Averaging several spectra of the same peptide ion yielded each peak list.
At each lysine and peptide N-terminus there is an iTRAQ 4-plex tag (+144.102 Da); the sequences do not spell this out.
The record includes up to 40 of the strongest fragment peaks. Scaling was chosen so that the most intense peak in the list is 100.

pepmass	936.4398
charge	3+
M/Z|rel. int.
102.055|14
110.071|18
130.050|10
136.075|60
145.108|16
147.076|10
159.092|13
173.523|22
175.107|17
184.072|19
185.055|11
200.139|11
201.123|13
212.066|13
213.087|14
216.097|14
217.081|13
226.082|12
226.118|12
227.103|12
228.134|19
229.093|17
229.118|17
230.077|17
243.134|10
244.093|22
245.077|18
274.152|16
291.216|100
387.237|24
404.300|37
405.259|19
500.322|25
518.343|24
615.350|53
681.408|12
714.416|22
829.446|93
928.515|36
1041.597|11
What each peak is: 291.216 = y1; 404.300 = y2; 518.343 = y3; 681.408 = y4; 274.152 = b1; 387.237 = b2; 500.322 = b3; 615.350 = b4; 714.416 = b5; 829.446 = b6; 928.515 = b7; 1041.597 = b8; 200.139 = internal NI-CO; 201.123 = internal ID-CO; 216.097 = internal EN-CO; 217.081 = internal DE-CO; 226.082 = internal EN-H2O; 228.134 = internal NI; 229.093 = internal NN; 229.118 = internal ID; 244.093 = internal EN; 245.077 = internal DE; 102.055 = imm(E); 136.075 = imm(Y); 145.108 = cleaved tag
Best match: EIIDVDVLDENMNSNNS[Phospho]YNIK (0.65); else EIIDVDVLDENMNS[Phospho]NNSYNIK (0.35)
Localization is not certain.

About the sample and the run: Sampled organism(s): Plasmodium falciparum. The experiment used HCD for fragmentation.